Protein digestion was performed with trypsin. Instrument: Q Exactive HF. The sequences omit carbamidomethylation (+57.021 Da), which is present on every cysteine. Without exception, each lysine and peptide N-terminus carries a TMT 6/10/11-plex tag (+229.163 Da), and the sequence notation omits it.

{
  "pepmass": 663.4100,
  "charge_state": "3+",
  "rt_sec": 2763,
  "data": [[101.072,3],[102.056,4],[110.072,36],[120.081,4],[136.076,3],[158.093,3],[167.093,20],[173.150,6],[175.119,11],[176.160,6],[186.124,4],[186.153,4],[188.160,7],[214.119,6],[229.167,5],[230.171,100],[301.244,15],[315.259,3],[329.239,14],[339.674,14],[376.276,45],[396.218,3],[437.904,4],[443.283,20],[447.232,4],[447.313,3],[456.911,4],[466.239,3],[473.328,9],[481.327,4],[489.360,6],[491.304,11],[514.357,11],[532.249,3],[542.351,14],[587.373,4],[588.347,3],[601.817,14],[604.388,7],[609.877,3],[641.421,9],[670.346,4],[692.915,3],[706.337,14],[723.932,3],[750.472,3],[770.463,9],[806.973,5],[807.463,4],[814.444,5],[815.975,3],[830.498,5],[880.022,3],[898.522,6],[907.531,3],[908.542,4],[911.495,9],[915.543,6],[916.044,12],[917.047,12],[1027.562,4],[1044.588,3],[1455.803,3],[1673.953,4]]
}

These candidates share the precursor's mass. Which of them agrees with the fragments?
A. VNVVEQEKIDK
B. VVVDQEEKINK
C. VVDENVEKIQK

Choose A, VNVVEQEKIDK.

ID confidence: very high
Peak annotations:
- 230.171: cleaved tag
- 376.276: y1
- 443.283: b2
- 301.244: a1
- 542.351: b3
- 329.239: b1
- 514.357: a3
- 491.304: y2
- 641.421: b4
- 770.463: b5
- 604.388: y3
- 898.522: b6
- 806.973: b10²⁺
- 830.498: y10²⁺
- 102.056: immonium E
- 1027.562: b7
- 481.327: y4²⁺
- 692.915: b8²⁺
- 101.072: immonium Q
- 609.877: y6²⁺
- 723.932: y8²⁺